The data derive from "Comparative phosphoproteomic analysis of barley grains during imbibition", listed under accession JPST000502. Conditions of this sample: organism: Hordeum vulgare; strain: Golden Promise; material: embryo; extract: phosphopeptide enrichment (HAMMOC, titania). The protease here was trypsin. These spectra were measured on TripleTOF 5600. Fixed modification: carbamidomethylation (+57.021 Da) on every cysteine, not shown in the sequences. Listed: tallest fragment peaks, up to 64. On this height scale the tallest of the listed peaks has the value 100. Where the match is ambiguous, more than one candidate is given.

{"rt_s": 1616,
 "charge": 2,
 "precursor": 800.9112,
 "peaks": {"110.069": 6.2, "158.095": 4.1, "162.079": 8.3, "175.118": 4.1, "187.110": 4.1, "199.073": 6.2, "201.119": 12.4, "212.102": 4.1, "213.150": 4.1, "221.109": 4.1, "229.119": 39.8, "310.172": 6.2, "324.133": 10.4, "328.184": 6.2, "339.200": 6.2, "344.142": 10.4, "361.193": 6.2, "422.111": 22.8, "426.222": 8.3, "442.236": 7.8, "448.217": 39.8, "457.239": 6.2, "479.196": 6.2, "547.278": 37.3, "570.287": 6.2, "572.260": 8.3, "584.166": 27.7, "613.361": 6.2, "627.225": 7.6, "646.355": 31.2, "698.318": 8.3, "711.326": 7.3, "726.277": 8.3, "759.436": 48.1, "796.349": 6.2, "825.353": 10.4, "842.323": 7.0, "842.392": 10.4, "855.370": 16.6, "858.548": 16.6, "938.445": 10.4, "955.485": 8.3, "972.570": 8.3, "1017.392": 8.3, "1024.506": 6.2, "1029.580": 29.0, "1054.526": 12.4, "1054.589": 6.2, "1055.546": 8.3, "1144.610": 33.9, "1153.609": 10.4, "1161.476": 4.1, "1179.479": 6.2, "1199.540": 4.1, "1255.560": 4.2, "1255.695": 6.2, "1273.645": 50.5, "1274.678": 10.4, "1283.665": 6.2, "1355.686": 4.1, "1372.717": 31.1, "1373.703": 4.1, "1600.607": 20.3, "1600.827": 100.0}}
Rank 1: VEVEDGNVLVVSGER
P(correct): 0.99
Intensity explained: 62%
Bond coverage: 9 of 14
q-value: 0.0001
Precursor neutral mass: 1599.808 Da
Annotation:
y1: 175.118
y4: 448.217
y5: 547.278
y6: 646.355
y7: 759.436
y10: 1029.580
y11: 1144.610
y12: 1273.645
y13: 1372.717
b2: 229.119
b3: 328.184
b5: 572.260
b8: 842.392
b9: 955.485
b10: 1054.526
b11: 1153.609
y1-NH3: 158.095
y13-NH3: 1355.686
b3-H2O: 310.172
b8-NH3: 825.353
b9-NH3: 938.445
a2: 201.119
precursor: 1600.827
int VS: 187.110